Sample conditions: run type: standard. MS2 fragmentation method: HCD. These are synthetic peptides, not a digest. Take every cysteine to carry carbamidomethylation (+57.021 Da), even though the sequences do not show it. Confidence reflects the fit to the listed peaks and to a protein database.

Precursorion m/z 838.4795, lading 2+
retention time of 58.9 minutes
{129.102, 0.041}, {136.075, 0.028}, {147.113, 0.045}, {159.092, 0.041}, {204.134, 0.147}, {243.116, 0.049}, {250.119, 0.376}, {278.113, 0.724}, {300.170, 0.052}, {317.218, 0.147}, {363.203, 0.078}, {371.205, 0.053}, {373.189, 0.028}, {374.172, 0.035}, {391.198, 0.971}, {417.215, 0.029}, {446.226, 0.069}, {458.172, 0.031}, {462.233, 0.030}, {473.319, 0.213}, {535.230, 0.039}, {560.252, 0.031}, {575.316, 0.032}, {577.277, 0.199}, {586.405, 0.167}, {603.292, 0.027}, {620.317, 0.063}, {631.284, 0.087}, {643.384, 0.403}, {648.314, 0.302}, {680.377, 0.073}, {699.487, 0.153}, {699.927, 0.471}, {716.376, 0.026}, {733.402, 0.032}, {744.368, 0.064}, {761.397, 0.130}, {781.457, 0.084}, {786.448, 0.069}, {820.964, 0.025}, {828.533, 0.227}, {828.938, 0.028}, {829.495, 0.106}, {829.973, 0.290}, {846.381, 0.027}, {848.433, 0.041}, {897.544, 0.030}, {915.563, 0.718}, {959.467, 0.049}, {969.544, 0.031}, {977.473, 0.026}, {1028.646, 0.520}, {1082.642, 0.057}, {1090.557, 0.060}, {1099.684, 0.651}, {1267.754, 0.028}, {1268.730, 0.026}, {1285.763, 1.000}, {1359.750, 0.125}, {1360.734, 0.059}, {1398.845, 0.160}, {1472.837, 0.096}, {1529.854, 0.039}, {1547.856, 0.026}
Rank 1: NYIWALSEILRIGK - 99%
Modifications: none | Monoisotopic mass: 1674.9457 Da | Bonds covered: 13 of 13 | Neutral mass: 1674.944 Da
Labelled peaks: [(147.113, "y1 +K"), (204.134, "y2 +G"), (317.218, "y3 +I"), (473.319, "y4 +R"), (586.405, "y5 +L"), (699.487, "y6 +I"), (828.533, "y7 +E"), (915.563, "y8 +S"), (1028.646, "y9 +L"), (1099.684, "y10 +A"), (1285.763, "y11 +W"), (643.384, "y11++"), (1398.845, "y12 +I"), (699.927, "y12++"), (781.457, "y13++ +Y"), (278.113, "b2 +NY"), (391.198, "b3 +I"), (577.277, "b4 +W"), (648.314, "b5 +A"), (761.397, "b6 +L"), (848.433, "b7 +S"), (977.473, "b8 +E"), (1090.557, "b9 +I"), (1359.750, "b11 +LR"), (680.377, "b11++"), (1472.837, "b12 +I"), (1529.854, "b13 +G"), (129.102, "y1-H2O"), (897.544, "y8-H2O"), (1267.754, "y11-H2O"), (1268.730, "y11-NH3"), (373.189, "b3-H2O"), (374.172, "b3-NH3"), (560.252, "b4-NH3"), (631.284, "b5-NH3"), (744.368, "b6-NH3"), (959.467, "b8-H2O"), (250.119, "a2"), (363.203, "a3"), (620.317, "a5"), (733.402, "a6"), (829.973, "precursor-NH3++"), (300.170, "int. IW"), (371.205, "int. IWA"), (136.075, "immonium Y"), (159.092, "immonium W")]